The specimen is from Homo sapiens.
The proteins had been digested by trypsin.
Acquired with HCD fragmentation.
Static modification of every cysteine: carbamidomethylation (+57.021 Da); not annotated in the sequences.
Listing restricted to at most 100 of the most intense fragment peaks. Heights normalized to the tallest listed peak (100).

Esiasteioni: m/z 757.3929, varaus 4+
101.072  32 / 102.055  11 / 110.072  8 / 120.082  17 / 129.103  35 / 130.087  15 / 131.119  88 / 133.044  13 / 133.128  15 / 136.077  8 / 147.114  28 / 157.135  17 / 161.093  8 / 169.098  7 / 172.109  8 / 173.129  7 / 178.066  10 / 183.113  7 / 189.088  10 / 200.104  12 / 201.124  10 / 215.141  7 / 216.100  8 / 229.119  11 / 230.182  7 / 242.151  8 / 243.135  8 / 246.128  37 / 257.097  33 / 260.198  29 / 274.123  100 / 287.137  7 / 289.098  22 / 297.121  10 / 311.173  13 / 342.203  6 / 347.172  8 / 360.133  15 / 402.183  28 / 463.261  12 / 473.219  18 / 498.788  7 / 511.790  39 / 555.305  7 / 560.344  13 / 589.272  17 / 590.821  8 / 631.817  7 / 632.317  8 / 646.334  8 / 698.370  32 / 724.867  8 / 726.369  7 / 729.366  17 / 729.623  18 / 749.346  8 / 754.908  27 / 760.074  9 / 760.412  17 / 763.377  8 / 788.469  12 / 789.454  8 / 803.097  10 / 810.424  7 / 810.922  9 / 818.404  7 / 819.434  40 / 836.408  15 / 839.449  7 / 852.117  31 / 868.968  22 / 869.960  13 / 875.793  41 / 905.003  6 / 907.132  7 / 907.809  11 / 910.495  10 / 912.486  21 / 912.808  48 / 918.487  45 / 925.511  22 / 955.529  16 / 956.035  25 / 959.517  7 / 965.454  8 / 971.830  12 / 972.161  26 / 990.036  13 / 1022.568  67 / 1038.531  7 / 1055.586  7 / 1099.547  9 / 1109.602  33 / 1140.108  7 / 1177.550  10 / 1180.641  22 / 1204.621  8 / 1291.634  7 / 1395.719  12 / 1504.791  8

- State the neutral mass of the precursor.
  It is 3025.542 Da, since (m/z − 1.00728) × 4 gives that value.

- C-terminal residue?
  Lysine [K].

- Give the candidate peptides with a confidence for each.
  LCQAFENGKELVELSQASPHDISNVLK (confidence 0.99)

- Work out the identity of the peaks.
  101.072: Q immonium, 102.055: E immonium, 110.072: H immonium, 120.082: F immonium, 129.103: y1-H2O, 130.087: y1-NH3, 133.044: C(cam) immonium, 147.114: y1, 172.109: internal QA-CO, 173.129: internal LS-CO, 183.113: internal LS-H2O, 200.104: internal QA, 201.124: internal LS, 215.141: internal EL-CO, 216.100: internal SQ, 229.119: internal VE, 243.135: internal EL, 246.128: a2, 260.198: y2, 274.123: b2, 287.137: internal SQA, 289.098: internal CQ, 342.203: internal ELV, 347.172: internal QAF, 360.133: internal CQA, 402.183: b3, 463.261: y8++, 473.219: b4, 511.790: y9++, 555.305: y10++, 560.344: y5, 589.272: b10++, 590.821: y11++, 646.334: y12-NH3++, 698.370: y13++, 754.908: y14++, 760.074: y21+++, 760.412: y21+++ iso1, 803.097: y22+++, 810.424: y15-H2O++, 810.922: y15-NH3++, 819.434: y15++, 852.117: y23+++, 868.968: y16++, 875.793: y24+++, 918.487: y25+++, 925.511: y8, 971.830: y26+++, 972.161: y26+++ iso1, 990.036: y18++, 1022.568: y9, 1109.602: y10, 1177.550: b10, 1180.641: y11, 1395.719: y13

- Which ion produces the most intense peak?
  Identity of m/z 274.123: b2 - the first 2 residues (LC), charge 1+.

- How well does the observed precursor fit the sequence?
  Theoretical m/z = 757.3867, thus error = +8.1 ppm.